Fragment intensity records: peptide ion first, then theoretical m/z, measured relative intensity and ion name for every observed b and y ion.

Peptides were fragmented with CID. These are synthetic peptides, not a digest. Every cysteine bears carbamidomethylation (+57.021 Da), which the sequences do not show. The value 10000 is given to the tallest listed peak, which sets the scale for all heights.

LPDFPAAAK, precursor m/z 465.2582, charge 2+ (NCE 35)
211.144;400 "b2" | 326.171;200 "b3" | 360.224;200 "y4" | 408.716;10000 "y8^2" | 457.277;700 "y5"
604.345;500 "y6" | 641.329;200 "b6" | 719.372;1801 "y7" | 783.404;100 "b8" | 816.425;700 "y8"

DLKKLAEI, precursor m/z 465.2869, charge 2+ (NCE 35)
229.118;600 "b2" | 243.158;700 "b4^2" | 261.145;200 "y2" | 332.182;200 "y3" | 351.231;1000 "y6^2"
357.213;100 "b3" | 399.740;1000 "b7^2" | 407.773;10000 "y7^2" | 485.308;100 "b4" | 573.361;1100 "y5"
598.392;400 "b5" | 669.429;600 "b6" | 701.456;2100 "y6" | 798.472;600 "b7"

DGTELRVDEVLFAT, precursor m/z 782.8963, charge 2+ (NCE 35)
338.171;300 "y3" | 403.146;200 "b4" | 451.255;500 "y4" | 508.238;100 "b9^2" | 550.324;200 "y5"
557.772;500 "b10^2" | 581.827;400 "y10^2" | 614.314;2300 "b11^2" | 646.348;200 "y11^2" | 672.331;800 "b6"
679.366;1600 "y6" | 687.849;8198 "b12^2" | 723.367;10000 "b13^2" | 725.383;600 "y13^2" | 771.400;200 "b7"
886.427;300 "b8" | 893.461;300 "y8" | 1015.469;500 "b9" | 1114.537;1700 "b10" | 1162.647;400 "y10"
1227.622;2200 "b11" | 1374.690;500 "b12"

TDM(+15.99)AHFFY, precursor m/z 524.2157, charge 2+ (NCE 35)
182.081;2700 "y1" | 217.082;1000 "b2" | 286.610;100 "b5^2" | 329.150;1400 "y2" | 342.661;100 "y5^2"
360.145;400 "b6^2" | 364.117;400 "b3" | 416.178;500 "y6^2" | 433.679;2700 "b7^2" | 435.154;600 "b4"
473.692;1500 "y7^2" | 476.218;1300 "y3" | 572.213;1600 "b5" | 613.277;1500 "y4" | 684.314;1500 "y5"
719.282;2300 "b6" | 831.349;3401 "y6" | 866.350;10000 "b7" | 946.376;500 "y7"

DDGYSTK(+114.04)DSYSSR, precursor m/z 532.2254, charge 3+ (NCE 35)
175.119;300 "y1" | 231.061;2300 "b2" | 256.627;500 "y4^2" | 262.151;700 "y2" | 288.083;1300 "b3"
300.143;400 "y5^2" | 349.183;6802 "y3" | 357.656;600 "y6^2" | 441.185;1400 "b7^2" | 451.146;2800 "b4"
478.725;2800 "y7^2" | 498.699;1500 "b8^2" | 512.246;5801 "y4" | 538.178;900 "b5" | 542.215;300 "b9^2"
572.765;10000 "y9^2" | 599.278;2400 "y5" | 623.747;1400 "b10^2" | 639.226;600 "b6" | 654.297;2800 "y10^2"
667.263;700 "b11^2" | 682.807;10000 "y11^2" | 710.779;200 "b12^2" | 714.305;3000 "y6" | 740.321;1100 "y12^2"
881.364;200 "b7" | 996.391;200 "b8" | 1057.491;300 "y8" | 1083.422;200 "b9"

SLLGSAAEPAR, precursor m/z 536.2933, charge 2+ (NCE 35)
175.119;300 "y1" | 201.123;2400 "b2" | 314.207;2000 "b3" | 343.209;7300 "y3" | 351.182;200 "y7^2"
371.229;1000 "b4" | 436.235;10000 "y9^2" | 458.261;1500 "b5" | 472.251;5000 "y4" | 492.777;1400 "y10^2"
529.298;2000 "b6" | 543.289;4600 "y5" | 600.335;2100 "b7" | 614.326;3999 "y6" | 701.358;2600 "y7"
729.378;3601 "b8" | 758.379;7998 "y8" | 871.463;3899 "y9" | 897.468;300 "b10"

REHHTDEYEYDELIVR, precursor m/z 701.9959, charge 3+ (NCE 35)
250.681;200 "y4^2" | 274.187;900 "y2" | 280.638;300 "b4^2" | 286.151;700 "b2" | 331.162;700 "b5^2"
387.271;1700 "y3" | 388.675;3000 "b6^2" | 423.210;2600 "b3" | 453.197;4199 "b7^2" | 454.248;400 "y7^2"
500.355;2000 "y4" | 534.728;3799 "b8^2" | 560.269;2000 "b4" | 599.250;10000 "b9^2" | 600.301;2100 "y9^2"
629.398;3501 "y5" | 661.316;400 "b5" | 664.822;100 "y10^2" | 680.781;3401 "b10^2" | 738.295;3601 "b11^2"
744.425;4900 "y6" | 772.859;200 "y12^2" | 776.343;700 "b6" | 802.816;2600 "b12^2" | 841.389;1500 "y13^2"
859.358;2300 "b13^2" | 905.386;700 "b7" | 907.488;8101 "y7" | 909.918;1500 "y14^2" | 915.900;2300 "b14^2"
965.434;1100 "b15^2" | 974.440;100 "y15^2" | 1036.531;3301 "y8" | 1068.449;300 "b8" | 1197.492;300 "b9"
1199.594;1300 "y9" | 1328.637;1100 "y10" | 1443.664;500 "y11" | 1544.712;400 "y12"

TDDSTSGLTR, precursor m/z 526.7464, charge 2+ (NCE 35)
175.119;800 "y1" | 217.082;3301 "b2" | 276.167;2700 "y2" | 332.109;2900 "b3" | 389.251;900 "y3"
419.141;1801 "b4" | 446.272;3301 "y4" | 476.223;500 "y9^2" | 520.189;800 "b5" | 533.304;2900 "y5"
607.221;500 "b6" | 634.352;3799 "y6" | 664.242;200 "b7" | 721.384;3601 "y7" | 777.326;800 "b8"
836.411;10000 "y8" | 878.374;500 "b9" | 951.438;400 "y9"

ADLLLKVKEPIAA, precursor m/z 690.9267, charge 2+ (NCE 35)
274.176;200 "y3" | 300.155;3301 "b3" | 371.229;2000 "y4" | 413.239;2800 "b4" | 428.269;200 "y8^2"
441.295;100 "b8^2" | 484.811;900 "y9^2" | 500.271;900 "y5" | 505.816;400 "b9^2" | 526.324;2900 "b5"
541.353;1100 "y10^2" | 554.342;700 "b10^2" | 597.895;10000 "y11^2" | 610.884;4500 "b11^2" | 628.366;2900 "y6"
646.403;5898 "b12^2" | 654.419;700 "b6" | 655.408;2900 "y12^2" | 727.435;4399 "y7" | 753.487;3401 "b7"
855.530;4900 "y8" | 881.582;1500 "b8" | 968.614;3401 "y9" | 1010.624;2600 "b9" | 1081.698;1100 "y10"
1194.782;100 "y11" | 1220.761;500 "b11"

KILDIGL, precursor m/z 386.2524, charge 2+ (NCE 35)
132.102;2000 "y1" | 189.123;5000 "y2" | 242.186;1700 "b2" | 302.207;1899 "y3" | 320.705;900 "b6^2"
355.270;7900 "b3" | 417.234;8398 "y4" | 470.297;2600 "b4" | 530.318;2900 "y5" | 583.381;8999 "b5"
640.403;10000 "b6"

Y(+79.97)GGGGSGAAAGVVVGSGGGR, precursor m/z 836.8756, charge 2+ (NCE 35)
289.162;200 "y3" | 346.183;1300 "y4" | 415.101;500 "b4" | 422.735;200 "y10^2" | 433.215;1300 "y5"
458.254;800 "y11^2" | 472.123;1200 "b5" | 490.237;10000 "y6" | 529.291;500 "y13^2" | 557.802;1100 "y14^2"
559.155;1300 "b6" | 589.305;7300 "y7" | 601.318;800 "y15^2" | 616.176;1100 "b7" | 629.829;1100 "y16^2"
658.339;1200 "y17^2" | 687.213;1700 "b8" | 688.374;9502 "y8" | 715.361;1300 "y19^2" | 758.250;2200 "b9"
787.442;7300 "y9" | 829.288;500 "b10" | 844.464;6201 "y10" | 886.309;1700 "b11" | 915.501;4299 "y11"
985.378;4299 "b12" | 986.538;4800 "y12" | 1057.575;900 "y13" | 1084.446;5498 "b13" | 1114.596;1500 "y14"
1183.514;6499 "b14" | 1201.628;900 "y15" | 1240.536;1200 "b15" | 1258.650;1300 "y16" | 1315.671;300 "y17"
1327.568;1000 "b16" | 1384.589;300 "b17" | 1429.714;300 "y19" | 1441.611;200 "b18" | 1498.632;500 "b19"